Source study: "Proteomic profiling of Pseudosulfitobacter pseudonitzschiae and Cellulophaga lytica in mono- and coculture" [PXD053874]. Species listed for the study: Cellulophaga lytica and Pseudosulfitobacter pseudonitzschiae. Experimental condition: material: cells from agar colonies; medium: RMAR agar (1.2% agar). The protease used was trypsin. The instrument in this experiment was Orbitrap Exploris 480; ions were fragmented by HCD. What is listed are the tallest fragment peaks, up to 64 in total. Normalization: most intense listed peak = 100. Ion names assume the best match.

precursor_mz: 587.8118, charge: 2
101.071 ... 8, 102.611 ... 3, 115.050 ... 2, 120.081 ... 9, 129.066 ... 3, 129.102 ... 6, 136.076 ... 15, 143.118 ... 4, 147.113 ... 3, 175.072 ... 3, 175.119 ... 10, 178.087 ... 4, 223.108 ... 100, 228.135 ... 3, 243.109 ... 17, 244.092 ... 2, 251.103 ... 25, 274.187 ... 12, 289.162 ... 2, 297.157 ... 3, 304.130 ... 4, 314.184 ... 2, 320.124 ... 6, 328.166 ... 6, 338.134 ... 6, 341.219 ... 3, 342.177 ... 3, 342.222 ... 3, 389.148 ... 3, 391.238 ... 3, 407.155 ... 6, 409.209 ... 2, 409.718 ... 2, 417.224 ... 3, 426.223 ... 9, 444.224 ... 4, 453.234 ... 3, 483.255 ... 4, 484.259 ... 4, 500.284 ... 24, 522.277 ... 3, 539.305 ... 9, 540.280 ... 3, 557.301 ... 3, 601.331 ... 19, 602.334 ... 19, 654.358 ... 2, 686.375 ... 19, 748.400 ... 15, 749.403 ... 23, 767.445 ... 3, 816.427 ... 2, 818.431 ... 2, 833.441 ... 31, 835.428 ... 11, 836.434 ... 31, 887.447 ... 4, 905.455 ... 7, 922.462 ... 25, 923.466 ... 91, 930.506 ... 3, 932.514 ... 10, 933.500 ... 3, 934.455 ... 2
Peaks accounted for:
y1 175.119
y2 289.162
y3 426.223
y4 539.305
y5 686.375
y6 833.441
y6(2+) 417.224
y7 932.514
b2 115.050
b3 243.109
b4 342.177
b7 749.403
y4-17 522.277
a4 314.184
immonium Q 101.071
immonium F 120.081
Sequences that fit:
* GGQVFFIHNR	almost certain, 99%
Modified residues: none
Molecular formula: C54H79N17O13
Monoisotopic mass: 1173.6043 Da
Bond coverage: 8 of 9
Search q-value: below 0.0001
Organism: Cellulophaga lytica
Order not shown by the fragments: none